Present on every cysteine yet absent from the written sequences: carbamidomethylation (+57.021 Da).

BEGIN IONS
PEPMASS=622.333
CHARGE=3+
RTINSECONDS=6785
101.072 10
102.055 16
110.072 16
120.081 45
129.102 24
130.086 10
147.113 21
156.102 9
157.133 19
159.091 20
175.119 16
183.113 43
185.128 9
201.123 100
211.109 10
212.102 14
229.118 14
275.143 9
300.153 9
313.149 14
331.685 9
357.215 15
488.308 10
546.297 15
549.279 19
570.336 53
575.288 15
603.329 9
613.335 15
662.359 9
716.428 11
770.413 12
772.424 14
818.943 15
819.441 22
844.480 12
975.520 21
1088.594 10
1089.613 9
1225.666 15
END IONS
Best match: EVPNTVHLMQLDIT(fo)VK
Confidence: 85%
PTMs: formylation on T14
Molecular formula: C82H137N21O26S
Calculated mass: 1863.9764 Da
Intensity explained: 64%
Cleavages seen: 10 of 15
Precursor neutral mass: 1863.977 Da
Peak identities:
y1	147.113
y4	488.308
y5	603.329
y6	716.428
y7	844.480
y8	975.520
y9	1088.594
y10	1225.666
y10++	613.335
y13++	770.413
y14++	818.943
y14+++	546.297
b2	229.118
b10++	575.288
y1-H2O	129.102
y1-NH3	130.086
y3-H2O	357.215
b2-H2O	211.109
a1	102.055
a2	201.123
internal PN	212.102
internal PNT	313.149
internal PNTVH	549.279
internal PNTVHL	662.359
imm Q	101.072
imm H	110.072
y14++ M+1	819.441

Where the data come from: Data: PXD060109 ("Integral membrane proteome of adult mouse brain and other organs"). Material from Mus musculus was analysed. The sample: genotype: wild type; material: heart; extract: integral membrane fraction (carbonate-extracted); time: adult. Cleavage enzyme: trypsin.